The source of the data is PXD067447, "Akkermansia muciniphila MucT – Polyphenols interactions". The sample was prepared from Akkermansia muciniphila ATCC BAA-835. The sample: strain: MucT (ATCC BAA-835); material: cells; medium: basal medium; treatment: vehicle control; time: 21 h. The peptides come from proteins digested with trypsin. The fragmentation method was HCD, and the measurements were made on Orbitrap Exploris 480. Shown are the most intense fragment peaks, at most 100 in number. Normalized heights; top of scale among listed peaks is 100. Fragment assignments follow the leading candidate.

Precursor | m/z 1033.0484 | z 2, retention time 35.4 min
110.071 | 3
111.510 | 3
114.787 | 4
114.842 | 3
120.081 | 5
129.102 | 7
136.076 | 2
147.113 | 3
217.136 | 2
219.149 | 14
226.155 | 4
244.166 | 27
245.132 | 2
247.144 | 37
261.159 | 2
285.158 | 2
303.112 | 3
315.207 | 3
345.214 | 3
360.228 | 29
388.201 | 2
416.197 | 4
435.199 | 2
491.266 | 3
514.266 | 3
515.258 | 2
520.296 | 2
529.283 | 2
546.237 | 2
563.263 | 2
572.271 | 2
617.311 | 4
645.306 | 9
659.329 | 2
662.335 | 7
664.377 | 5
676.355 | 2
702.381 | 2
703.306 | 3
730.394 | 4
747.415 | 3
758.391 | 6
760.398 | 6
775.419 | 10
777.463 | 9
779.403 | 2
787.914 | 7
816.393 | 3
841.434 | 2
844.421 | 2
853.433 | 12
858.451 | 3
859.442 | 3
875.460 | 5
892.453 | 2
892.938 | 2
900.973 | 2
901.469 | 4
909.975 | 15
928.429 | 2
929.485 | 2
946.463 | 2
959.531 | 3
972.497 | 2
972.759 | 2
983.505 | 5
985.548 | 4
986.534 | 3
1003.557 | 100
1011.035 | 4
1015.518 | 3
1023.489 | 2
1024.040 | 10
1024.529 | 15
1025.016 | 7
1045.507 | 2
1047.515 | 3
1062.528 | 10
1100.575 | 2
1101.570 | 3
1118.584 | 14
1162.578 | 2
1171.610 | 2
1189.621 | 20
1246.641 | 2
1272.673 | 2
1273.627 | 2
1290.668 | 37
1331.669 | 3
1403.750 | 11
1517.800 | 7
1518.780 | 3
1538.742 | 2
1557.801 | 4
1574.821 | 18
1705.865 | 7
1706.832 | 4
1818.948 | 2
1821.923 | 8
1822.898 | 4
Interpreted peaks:
- 147.113: y1 +K
- 244.166: y2 +P
- 345.214: y3 +T
- 664.377: y5 +RY
- 777.463: y6 +L
- 1003.557: y8 +PE
- 1118.584: y9 +D
- 1189.621: y10 +A
- 1290.668: y11 +T
- 1403.750: y12 +L
- 702.381: y12++
- 1517.800: y13 +N
- 1574.821: y14 +G
- 787.914: y14++
- 1705.865: y15 +M
- 853.433: y15++
- 1818.948: y16 +L
- 909.975: y16++
- 983.505: y17++ +F
- 247.144: b2 +VF
- 360.228: b3 +L
- 491.266: b4 +M
- 662.335: b6 +GN
- 775.419: b7 +L
- 1062.528: b10 +TAD
- 1557.801: b14
- 779.403: b14++
- 1821.923: b16 +YT
- 129.102: y1-H2O
- 226.155: y2-H2O
- 985.548: y8-H2O
- 986.534: y8-NH3
- 1100.575: y9-H2O
- 1171.610: y10-H2O
- 844.421: y15-H2O++
- 900.973: y16-H2O++
- 901.469: y16-NH3++
- 645.306: b6-NH3
- 758.391: b7-NH3
- 858.451: b8-H2O
- 859.442: b8-NH3
- 929.485: b9-H2O
- 1045.507: b10-NH3
- 219.149: a2
- 1024.040: prec-H2O++
- 1024.529: prec-NH3++
- 217.136: internal-LM-CO
- 245.132: internal-LM
- 261.159: internal-FL
- 285.158: internal-GNL
- 303.112: internal-MGN
- 416.197: internal-LMGN
- 760.398: internal-PELRYT
- 120.081: Imm-F
- 136.076: Imm-Y
Proposed sequence: VFLMGNLTADPELRYTPK, probability 99%
Mods: none
Calculated monoisotopic mass: 2064.0714 Da
Precursor error: +5.3 ppm
Matched intensity: 81%
Cleavages seen: 16 of 17
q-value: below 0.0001
Protein match: Single-stranded DNA-binding protein (Amuc_1863, B2UN66)
Location: 7-24
Protein's organism: Akkermansia muciniphila
Observed mass: 2064.082 Da
Order not fixed by the main ion series: P11-E12